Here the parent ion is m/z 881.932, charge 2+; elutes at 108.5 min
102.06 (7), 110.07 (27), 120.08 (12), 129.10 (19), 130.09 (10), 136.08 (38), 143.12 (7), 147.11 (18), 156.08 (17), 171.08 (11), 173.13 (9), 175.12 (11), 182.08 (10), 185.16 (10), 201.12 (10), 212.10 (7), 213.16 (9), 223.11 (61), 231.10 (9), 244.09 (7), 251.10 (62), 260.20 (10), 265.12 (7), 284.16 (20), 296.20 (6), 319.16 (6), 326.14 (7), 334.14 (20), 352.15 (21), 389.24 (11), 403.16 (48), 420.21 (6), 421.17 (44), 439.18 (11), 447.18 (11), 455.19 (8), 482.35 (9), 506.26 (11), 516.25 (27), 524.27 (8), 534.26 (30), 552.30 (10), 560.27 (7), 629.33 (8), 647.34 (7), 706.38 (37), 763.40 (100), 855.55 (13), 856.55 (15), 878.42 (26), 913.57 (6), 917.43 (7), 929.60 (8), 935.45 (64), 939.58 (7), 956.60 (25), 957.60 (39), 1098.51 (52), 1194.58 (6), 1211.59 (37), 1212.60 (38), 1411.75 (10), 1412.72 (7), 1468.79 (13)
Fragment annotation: 147.11 is y1, 260.20 is y2, 389.24 is y3, 552.30 is y4, 706.38 is y6, 763.40 is y7, 878.42 is y8, 935.45 is y9, 1098.51 is y10, 1211.59 is y11, 251.10 is b2, 352.15 is b3, 439.18 is b4, 129.10 is y1-H2O, 130.09 is y1-NH3, 917.43 is y9-H2O, 334.14 is b3-H2O, 421.17 is b4-H2O, 534.26 is b5-H2O, 647.34 is b6-H2O, 223.11 is a2, 173.13 is internal SI-CO, 201.12 is internal SI, 212.10 is internal GPG, 265.12 is internal YT, 560.27 is internal PGYEL, 102.06 is E immonium, 136.08 is Y immonium, 1212.60 is y11 isotope
Top hit: SYTSILYGN(deam)GPGYELK
Reliability: very strong
Mods: deamidation on N9; Formula: C81H119N17O27; Explained intensity: 63%; Backbone bonds with an ion: 13 of 15; From protein: Alkaline phosphatase (Alpi, F8VPQ6); Location: 407-422; Taxon: Mus musculus; Observed mass: 1761.849 Da; Order not fixed by the main ion series: S1-Y2, P11-G12

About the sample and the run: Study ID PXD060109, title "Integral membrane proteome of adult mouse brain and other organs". Species sampled: Mus musculus. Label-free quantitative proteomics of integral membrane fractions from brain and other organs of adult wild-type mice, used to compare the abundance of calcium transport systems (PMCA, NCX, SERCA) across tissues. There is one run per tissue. Recorded for this sample: genotype: wild type; material: intestine; extract: integral membrane fraction (carbonate-extracted); time: adult. The sample was digested using trypsin.